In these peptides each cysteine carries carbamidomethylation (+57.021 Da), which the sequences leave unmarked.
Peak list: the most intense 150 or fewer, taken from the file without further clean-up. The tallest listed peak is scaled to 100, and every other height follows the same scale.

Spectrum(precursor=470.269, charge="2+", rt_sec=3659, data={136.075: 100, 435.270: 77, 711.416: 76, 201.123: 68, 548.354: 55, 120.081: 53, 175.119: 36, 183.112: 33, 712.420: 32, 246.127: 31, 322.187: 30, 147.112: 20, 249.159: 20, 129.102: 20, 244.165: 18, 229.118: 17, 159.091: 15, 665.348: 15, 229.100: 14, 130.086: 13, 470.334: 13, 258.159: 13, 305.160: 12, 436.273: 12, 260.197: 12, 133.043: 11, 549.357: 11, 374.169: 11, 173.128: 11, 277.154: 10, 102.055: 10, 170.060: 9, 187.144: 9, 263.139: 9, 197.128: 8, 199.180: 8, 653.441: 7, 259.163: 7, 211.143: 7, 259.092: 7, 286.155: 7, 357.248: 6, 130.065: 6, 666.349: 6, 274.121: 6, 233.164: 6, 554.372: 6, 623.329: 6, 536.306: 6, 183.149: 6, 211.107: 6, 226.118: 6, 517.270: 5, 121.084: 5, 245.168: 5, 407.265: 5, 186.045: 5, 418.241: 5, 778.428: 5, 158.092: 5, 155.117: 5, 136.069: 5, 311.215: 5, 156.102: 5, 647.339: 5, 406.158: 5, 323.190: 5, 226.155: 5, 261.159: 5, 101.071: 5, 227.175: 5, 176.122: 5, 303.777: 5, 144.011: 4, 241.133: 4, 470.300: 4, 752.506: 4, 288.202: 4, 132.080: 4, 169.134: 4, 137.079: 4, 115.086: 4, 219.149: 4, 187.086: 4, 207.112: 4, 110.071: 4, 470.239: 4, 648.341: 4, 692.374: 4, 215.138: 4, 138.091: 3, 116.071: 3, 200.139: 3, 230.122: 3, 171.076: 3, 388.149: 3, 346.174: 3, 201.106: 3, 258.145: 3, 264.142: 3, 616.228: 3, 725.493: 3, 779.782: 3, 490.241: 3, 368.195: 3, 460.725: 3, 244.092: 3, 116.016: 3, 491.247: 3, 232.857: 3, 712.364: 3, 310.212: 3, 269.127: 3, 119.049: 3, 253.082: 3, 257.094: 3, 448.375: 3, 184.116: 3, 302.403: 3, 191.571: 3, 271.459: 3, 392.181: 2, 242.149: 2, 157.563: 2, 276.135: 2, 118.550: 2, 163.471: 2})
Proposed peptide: EVYLLFR (highly likely)
Mods: none | Calculated mass: 938.5226 Da | Share of listed intensity explained: 55% | Bonds covered: 5 of 6 | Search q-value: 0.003
What each peak is: 102.055 (a1) | 120.081 (immonium F) | 121.084 (immonium F+i) | 136.075 (immonium Y) | 137.079 (immonium Y+i) | 158.092 (y1-NH3) | 175.119 (y1) | 176.122 (y1+i) | 199.180 (LL-CO internal) | 201.123 (a2) | 211.107 (b2-H2O) | 227.175 (LL internal) | 229.118 (b2) | 230.122 (b2+i) | 233.164 (LF-CO internal) | 249.159 (YL-CO internal) | 261.159 (LF internal) | 263.139 (VY internal) | 264.142 (VY internal+i) | 277.154 (YL internal) | 305.160 (y2-NH3) | 322.187 (y2) | 323.190 (y2+i) | 374.169 (b3-H2O) | 392.181 (b3) | 418.241 (y3-NH3) | 435.270 (y3) | 436.273 (y3+i) | 548.354 (y4) | 549.357 (y4+i) | 711.416 (y5) | 712.420 (y5+i)

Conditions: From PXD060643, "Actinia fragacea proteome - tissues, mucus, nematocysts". The sample was obtained from Actinia fragacea. Sample conditions: material: nematocysts; extract: SDT buffer protein extract, trypsin digest. The protease used was trypsin. Which instrument? Q Exactive HF.